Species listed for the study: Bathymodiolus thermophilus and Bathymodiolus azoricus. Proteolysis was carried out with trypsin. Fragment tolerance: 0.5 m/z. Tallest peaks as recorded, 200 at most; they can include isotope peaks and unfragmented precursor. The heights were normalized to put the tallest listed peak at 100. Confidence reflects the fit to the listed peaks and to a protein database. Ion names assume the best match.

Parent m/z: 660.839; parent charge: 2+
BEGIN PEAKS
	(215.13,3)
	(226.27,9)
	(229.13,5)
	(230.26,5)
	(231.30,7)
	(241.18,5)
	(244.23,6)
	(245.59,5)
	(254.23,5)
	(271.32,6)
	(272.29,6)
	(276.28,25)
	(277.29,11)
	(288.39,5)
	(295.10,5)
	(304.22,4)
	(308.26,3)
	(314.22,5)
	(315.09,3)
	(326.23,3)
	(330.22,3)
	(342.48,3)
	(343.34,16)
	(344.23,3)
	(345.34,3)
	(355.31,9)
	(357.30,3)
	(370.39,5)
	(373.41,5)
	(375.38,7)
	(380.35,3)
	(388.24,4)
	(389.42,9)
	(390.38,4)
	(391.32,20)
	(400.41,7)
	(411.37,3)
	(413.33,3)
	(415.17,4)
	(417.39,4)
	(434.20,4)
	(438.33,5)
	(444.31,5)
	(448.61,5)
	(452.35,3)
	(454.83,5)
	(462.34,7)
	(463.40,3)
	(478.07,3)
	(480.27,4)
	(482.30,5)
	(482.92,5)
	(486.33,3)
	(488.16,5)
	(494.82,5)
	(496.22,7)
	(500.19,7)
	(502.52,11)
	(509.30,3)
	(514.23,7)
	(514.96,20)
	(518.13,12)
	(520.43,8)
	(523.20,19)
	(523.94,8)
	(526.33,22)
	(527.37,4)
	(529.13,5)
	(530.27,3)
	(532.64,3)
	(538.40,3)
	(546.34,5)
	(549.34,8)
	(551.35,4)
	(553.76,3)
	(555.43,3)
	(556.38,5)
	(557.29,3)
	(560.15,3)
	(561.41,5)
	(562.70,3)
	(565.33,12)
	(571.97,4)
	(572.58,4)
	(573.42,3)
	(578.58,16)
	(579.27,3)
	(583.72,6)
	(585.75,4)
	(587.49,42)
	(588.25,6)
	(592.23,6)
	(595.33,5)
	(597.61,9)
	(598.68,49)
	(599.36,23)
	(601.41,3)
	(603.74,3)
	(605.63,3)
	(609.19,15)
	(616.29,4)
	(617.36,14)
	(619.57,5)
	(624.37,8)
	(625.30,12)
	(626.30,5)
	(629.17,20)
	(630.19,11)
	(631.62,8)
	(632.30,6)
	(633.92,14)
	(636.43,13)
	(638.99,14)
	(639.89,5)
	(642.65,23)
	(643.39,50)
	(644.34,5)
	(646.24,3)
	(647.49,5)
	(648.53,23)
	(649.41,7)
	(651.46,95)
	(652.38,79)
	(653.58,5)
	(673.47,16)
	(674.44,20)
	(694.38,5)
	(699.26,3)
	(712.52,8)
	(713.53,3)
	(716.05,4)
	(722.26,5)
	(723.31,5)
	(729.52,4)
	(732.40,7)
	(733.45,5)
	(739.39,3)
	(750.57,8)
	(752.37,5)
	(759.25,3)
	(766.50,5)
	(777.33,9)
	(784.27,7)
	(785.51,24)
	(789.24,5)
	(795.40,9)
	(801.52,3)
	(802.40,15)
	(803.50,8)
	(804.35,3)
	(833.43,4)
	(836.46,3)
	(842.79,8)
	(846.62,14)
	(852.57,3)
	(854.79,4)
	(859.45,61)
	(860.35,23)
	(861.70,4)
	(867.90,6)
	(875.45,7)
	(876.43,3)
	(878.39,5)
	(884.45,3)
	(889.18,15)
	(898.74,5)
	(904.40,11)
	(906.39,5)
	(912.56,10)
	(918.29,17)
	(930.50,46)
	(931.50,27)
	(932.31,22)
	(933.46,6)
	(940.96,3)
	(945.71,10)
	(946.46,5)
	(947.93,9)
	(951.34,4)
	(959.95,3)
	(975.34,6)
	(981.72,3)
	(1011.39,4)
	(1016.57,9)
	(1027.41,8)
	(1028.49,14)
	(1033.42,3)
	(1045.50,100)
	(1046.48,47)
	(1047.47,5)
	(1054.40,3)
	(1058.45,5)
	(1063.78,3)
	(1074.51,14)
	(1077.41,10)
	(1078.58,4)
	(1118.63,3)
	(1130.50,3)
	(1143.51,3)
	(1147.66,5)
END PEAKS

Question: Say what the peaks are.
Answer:
| m/z | ion |
|---|---|
| 276.28 | b_2 |
| 389.42 | y_3 |
| 391.32 | b_3 |
| 462.34 | b_4 |
| 463.40 | b_4 13C |
| 526.33 | y_4 |
| 527.37 | y_4 13C |
| 587.49 | y_10^2+ |
| 651.46 | precursor-18^2+ |
| 673.47 | y_5 |
| 777.33 | b_7-18 |
| 795.40 | b_7 |
| 802.40 | y_6 |
| 803.50 | y_6 13C |
| 859.45 | y_7 |
| 860.35 | y_7 13C |
| 930.50 | y_8 |
| 931.50 | y_8 13C |
| 1028.49 | y_9-17 |
| 1033.42 | b_9 |
| 1045.50 | y_9 |
| 1046.48 | y_9 13C |

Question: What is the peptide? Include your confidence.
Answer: FKDAGEFHTLR (99%)

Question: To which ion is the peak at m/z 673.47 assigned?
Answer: m/z: 673.47 | Ion: y_5 | Description: the last 5 residues (FHTLR), charge 1+

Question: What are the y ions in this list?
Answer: y3, y4, y5, y6, y7, y8, y9 and y10.